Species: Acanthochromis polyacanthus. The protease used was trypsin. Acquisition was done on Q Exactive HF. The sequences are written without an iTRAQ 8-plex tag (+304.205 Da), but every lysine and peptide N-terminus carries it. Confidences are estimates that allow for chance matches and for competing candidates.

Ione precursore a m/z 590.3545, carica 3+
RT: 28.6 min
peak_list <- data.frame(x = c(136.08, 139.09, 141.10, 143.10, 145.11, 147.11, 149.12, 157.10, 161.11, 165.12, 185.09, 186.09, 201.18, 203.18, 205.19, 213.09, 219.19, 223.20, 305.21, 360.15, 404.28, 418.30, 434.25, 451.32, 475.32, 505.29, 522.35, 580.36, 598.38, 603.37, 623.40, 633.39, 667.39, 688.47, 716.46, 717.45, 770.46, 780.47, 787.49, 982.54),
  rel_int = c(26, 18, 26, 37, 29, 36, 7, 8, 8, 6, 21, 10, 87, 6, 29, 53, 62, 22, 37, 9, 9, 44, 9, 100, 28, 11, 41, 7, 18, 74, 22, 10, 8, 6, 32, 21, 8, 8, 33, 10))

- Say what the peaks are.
  305.21,tag ion
360.15,int. PDF
418.30,b1
451.32,y1
475.32,b2
522.35,y2
603.37,b3
623.40,y3
716.46,b4
770.46,y4
787.49,b5
982.54,y6

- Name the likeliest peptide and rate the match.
  IGQLAPDFTAK - 99%